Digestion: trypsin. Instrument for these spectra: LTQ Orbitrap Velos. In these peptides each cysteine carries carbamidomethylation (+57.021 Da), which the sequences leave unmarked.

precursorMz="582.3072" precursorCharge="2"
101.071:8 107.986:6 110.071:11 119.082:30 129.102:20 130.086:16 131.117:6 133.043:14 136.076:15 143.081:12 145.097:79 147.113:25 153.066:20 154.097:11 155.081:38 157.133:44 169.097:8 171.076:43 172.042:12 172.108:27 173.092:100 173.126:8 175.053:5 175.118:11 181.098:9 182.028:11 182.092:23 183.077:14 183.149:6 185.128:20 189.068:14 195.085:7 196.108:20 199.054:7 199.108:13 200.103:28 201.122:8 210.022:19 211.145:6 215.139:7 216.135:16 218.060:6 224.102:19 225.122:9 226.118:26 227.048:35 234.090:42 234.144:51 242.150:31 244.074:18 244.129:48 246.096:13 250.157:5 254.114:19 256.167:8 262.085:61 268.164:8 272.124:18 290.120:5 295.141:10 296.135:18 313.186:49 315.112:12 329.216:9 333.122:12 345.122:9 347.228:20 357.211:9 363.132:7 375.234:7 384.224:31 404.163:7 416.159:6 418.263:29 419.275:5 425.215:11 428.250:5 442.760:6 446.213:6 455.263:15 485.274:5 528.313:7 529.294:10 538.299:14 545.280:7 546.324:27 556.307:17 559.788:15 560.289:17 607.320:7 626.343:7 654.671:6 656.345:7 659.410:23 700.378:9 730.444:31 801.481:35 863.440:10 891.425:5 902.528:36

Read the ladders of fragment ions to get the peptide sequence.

With a charge of 2+, the precursor at m/z 582.3072 amounts to 1162.600 Da as a neutral molecule.

In the y series, reading runs from the C-terminus and begins at water plus a proton (19.018):
y1 147.113: +128.095 = K
y2 234.144: +87.031 = S
y3 347.228: +113.084 = L/I
y4 418.263: +71.035 = A
y5 546.324: +128.061 = Q
y6 659.410: +113.086 = L/I
y7 730.444: +71.034 = A
y8 801.481: +71.037 = A
y9 902.528: +101.047 = T
MH+ - last y ion: 261.08 = a gap that fits C(+57.02) + T, or M(+15.99) + N (order open)

b ladder (N-terminus first), start = proton (1.007):
b2 262.085: +261.078 = a gap that fits C(+57.02) + T, or M(+15.99) + N (order open)
b3 363.132: +101.047 = T

The steps fix [261.078]TAALQALSK, where a mass stands for residues that they leave open. Leu and Ile weigh the same, so both are written L.

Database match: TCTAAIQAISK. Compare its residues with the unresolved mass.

The gap of 261.078 is TC(cam), calculated 261.078.
Its calculated mass is 1162.602 Da, and the precursor gives 1162.600.

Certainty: secure
Identified fragments:
101.071	imm. Q
129.102	y1-H2O
130.086	y1-NH3
133.043	imm. C(cam)
147.113	y1
216.135	y2-H2O
226.118	int TAA-H2O
234.090	a2
234.144	y2
244.074	b2-H2O
244.129	int TAA
256.167	int AAI
262.085	b2
313.186	int AIQ
315.112	int CTA-H2O
329.216	y3-H2O
333.122	int CTA
345.122	b3-H2O
347.228	y3
357.211	y7-NH3²⁺
363.132	b3
384.224	int AAIQ
416.159	b4-H2O
418.263	y4
442.760	y9-H2O²⁺
528.313	y5-H2O
529.294	y5-NH3
546.324	y5
659.410	y6
730.444	y7
801.481	y8
902.528	y9